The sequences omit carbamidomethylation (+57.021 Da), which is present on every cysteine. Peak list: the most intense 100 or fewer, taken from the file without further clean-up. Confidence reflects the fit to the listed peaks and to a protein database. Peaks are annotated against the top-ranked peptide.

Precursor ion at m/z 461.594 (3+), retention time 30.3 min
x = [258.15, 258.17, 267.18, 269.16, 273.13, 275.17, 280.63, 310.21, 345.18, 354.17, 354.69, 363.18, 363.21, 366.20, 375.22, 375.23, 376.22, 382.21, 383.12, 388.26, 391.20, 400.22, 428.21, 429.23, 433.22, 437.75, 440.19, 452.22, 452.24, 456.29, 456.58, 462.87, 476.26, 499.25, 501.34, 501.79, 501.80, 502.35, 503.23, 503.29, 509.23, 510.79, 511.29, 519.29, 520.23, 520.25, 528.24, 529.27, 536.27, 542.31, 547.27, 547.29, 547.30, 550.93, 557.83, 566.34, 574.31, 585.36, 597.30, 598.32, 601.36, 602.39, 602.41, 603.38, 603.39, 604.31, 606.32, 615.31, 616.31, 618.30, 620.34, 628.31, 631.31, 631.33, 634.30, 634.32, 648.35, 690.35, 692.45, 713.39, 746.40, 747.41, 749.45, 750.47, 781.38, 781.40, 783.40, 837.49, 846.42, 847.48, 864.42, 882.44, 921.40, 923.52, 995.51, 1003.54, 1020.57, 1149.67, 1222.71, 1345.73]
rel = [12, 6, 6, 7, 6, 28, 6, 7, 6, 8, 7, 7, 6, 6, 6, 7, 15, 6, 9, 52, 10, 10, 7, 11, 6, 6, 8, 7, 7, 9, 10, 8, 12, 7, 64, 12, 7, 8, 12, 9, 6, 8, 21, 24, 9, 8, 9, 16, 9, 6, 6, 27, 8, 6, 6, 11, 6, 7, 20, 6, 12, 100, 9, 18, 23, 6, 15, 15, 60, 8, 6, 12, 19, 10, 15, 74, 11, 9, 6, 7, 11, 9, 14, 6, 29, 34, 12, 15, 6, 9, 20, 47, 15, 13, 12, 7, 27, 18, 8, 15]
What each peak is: 275.17 [y(2) +QK], 388.26 [y(3) +I], 501.34 [y(4) +I], 602.39 [y(5) +T], 749.45 [y(6) +F], 375.23 [y(6)²⁺], 923.52 [y(8) +SS], 1020.57 [y(9) +P], 510.79 [y(9)²⁺], 363.21 [b(3) +YAK], 547.29 [b(5) +PS], 634.32 [b(6) +S], 781.40 [b(7) +F], 391.20 [b(7)²⁺], 882.44 [b(8) +T], 995.51 [b(9) +I], 258.15 [y(2)-NH3], 585.36 [y(5)-NH3], 1003.54 [y(9)-NH3], 501.79 [y(9)-H2O²⁺], 566.34 [y(10)-NH3²⁺], 601.36 [y(11)-H2O²⁺], 529.27 [b(5)-H2O], 616.31 [b(6)-H2O], 864.42 [b(8)-H2O], 433.22 [b(8)-NH3²⁺], 519.29 [a(5)], 400.22 [int(KPSS)], 603.39 [y(5) 13C]
Proposed peptide: YAKPSSFTIIQK
Posterior probability: 0.99
Other possibilities: none
Modified residues: none; Monoisotopic mass: 1381.7606 Da; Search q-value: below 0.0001; Precursor neutral mass: 1381.760 Da; Stretches of unproven order: Y1-K3, Q11-K12

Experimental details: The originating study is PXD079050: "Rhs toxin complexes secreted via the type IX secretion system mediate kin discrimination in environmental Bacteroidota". The sample material stems from Chryseobacterium nematophagum. Proteins were proteolysed with trypsin. The measurements were made on timsTOF HT.